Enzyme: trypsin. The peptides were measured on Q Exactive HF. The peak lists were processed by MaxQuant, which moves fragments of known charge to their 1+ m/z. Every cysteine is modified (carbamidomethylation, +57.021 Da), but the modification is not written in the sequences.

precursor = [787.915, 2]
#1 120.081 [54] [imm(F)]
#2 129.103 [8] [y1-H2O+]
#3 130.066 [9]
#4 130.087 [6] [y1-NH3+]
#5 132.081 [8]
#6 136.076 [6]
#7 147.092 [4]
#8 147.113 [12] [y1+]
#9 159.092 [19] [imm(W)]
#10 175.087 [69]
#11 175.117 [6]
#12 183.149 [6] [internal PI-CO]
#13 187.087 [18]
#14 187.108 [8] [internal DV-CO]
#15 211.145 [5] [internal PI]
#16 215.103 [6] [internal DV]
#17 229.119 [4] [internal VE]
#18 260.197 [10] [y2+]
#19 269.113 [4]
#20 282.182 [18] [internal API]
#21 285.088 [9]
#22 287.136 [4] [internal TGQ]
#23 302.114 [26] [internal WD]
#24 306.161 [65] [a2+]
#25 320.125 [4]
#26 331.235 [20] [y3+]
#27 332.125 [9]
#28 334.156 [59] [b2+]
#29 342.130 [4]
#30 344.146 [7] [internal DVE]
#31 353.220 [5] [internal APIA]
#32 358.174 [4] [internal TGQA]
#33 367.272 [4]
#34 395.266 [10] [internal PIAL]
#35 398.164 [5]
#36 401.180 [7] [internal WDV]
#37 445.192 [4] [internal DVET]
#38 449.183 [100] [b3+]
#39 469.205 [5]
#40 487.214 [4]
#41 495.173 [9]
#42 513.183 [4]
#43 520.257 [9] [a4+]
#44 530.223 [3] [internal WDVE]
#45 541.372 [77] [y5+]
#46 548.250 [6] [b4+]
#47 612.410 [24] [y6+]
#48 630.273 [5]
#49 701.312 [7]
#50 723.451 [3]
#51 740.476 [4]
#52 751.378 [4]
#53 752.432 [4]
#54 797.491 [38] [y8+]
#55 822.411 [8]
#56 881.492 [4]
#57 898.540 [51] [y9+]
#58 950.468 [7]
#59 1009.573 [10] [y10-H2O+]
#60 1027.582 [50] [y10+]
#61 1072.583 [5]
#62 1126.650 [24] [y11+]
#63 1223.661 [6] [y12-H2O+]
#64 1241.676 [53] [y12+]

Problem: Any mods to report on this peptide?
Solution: Modifications to report: none.

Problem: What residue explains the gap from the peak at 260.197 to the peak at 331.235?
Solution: Gap: 71.038 | Match: alanine (A) | Residue mass: 71.037

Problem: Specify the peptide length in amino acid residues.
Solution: 14 amino acid residues.

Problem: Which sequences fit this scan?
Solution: FWDVETGQAPIALK
Certainty: high, 99%
Also possible: nothing close